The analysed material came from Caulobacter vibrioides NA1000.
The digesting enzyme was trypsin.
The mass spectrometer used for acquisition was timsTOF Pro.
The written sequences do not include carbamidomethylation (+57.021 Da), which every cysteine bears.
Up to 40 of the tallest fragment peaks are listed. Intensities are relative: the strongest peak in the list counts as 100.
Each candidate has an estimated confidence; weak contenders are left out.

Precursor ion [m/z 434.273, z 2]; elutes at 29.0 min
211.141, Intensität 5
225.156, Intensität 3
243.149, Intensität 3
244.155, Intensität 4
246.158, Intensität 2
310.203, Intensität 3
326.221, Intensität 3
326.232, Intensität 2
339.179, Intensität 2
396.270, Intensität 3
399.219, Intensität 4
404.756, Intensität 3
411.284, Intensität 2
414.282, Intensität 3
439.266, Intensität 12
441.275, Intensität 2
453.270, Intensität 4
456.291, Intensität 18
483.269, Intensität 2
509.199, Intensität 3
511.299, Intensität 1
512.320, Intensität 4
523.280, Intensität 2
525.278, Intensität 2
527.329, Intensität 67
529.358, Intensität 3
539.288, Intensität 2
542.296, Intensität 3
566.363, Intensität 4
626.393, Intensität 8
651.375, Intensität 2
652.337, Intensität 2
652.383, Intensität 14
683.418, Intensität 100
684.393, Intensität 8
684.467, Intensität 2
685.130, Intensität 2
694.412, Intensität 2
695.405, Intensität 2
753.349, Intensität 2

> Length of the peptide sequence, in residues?
9 residues long.

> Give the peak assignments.
683.418 (y7+); 527.329 (y5+); 456.291 (y4+); 439.266 (y4-NH3+); 626.393 (y6+); 246.158 (y2+)

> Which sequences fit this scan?
ALGVAPLAR
Probability: 0.99